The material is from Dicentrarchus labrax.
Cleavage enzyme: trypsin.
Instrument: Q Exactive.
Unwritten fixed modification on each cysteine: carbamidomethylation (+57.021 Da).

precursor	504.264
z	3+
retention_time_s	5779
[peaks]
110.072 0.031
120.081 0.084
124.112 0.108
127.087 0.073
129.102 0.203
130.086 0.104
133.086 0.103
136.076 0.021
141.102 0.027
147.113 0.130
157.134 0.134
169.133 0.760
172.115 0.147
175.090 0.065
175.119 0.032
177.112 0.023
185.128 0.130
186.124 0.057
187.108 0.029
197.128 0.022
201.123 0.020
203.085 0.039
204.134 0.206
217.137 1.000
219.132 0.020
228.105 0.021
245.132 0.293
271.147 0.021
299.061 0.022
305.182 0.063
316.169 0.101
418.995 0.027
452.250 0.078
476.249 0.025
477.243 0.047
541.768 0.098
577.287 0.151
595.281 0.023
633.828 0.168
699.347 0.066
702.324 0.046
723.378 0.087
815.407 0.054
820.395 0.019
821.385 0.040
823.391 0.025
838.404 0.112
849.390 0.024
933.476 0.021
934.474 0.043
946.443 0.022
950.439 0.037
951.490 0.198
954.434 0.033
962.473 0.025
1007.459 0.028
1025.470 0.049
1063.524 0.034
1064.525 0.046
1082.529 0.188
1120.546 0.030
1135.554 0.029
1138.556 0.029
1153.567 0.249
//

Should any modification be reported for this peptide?
No.

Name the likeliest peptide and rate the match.
IMIAMLDRDFTGK
How sure: secure

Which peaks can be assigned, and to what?
imm F 120.081 | y1-H2O 129.102 | y1-NH3 130.086 | y1 147.113 | internal-IA-CO 157.134 | internal-AM-CO 175.090 | internal-IA 185.128 | y2-H2O 186.124 | y2-NH3 187.108 | internal-AM 203.085 | y2 204.134 | a2 217.137 | b2 245.132 | y3 305.182 | internal-MIA 316.169 | y4 452.250 | y8++ 476.249 | y9++ 541.768 | y10++ 577.287 | y11++ 633.828 | y12++ 699.347 | y6 723.378 | y7-H2O 820.395 | y7-NH3 821.385 | y7 838.404 | y8-H2O 933.476 | y8 951.490 | y9-H2O 1064.525 | y9 1082.529 | y10-H2O 1135.554 | y10 1153.567